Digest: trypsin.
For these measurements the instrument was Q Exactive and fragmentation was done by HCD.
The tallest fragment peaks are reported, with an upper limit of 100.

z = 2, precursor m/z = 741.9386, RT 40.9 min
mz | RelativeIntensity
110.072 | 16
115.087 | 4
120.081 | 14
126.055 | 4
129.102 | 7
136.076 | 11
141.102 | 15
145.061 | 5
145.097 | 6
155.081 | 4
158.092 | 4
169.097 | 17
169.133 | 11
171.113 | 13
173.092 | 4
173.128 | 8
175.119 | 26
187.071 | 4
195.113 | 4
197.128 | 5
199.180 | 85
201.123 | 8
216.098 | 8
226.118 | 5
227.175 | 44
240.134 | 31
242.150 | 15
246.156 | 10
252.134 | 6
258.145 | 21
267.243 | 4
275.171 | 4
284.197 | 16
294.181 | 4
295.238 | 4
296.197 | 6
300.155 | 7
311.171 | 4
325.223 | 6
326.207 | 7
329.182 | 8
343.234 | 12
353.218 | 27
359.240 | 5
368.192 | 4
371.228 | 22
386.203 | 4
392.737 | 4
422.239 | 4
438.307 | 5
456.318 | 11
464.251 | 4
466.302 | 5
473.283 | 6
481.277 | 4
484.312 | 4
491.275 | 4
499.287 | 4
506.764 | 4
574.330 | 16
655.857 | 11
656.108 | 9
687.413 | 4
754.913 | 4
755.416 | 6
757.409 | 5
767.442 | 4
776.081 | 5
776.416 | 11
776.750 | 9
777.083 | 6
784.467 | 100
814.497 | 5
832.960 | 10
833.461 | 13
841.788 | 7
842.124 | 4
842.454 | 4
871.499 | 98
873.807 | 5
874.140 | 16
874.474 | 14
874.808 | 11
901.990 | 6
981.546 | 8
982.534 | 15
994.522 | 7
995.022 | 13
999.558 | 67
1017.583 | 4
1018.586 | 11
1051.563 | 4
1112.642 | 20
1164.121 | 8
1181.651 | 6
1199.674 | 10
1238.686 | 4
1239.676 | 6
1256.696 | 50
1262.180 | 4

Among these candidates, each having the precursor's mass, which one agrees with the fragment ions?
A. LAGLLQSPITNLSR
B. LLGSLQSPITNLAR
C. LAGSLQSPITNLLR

(B)

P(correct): 0.99
Annotated peaks: 784.467 is y7; 871.499 is y8; 199.180 is a2; 999.558 is y9; 1256.696 is y12; 227.175 is b2; 240.134 is internal LGS-H2O; 353.218 is b4-H2O; 175.119 is y1; 371.228 is b4; 258.145 is internal LGS; 1112.642 is y10; 284.197 is b3; 574.330 is y5; 982.534 is y9-NH3; 242.150 is internal LQ; 171.113 is internal LG; 343.234 is a4; 456.318 is a5; 1199.674 is y11; 246.156 is y2; 329.182 is internal SLQ; 201.123 is internal SL; 216.098 is internal QS; 173.128 is internal SL-CO; 981.546 is y9-H2O; 473.283 is y4; 1239.676 is y12-NH3; 466.302 is b5-H2O; 359.240 is y3; 145.061 is internal GS; 386.203 is internal GSLQ; 392.737 is y7²⁺; 767.442 is y7-NH3; 311.171 is internal SLQ-H2O; 484.312 is b5; 491.275 is y9-H2O²⁺; 687.413 is y6; 158.092 is y1-NH3; 1238.686 is y12-H2O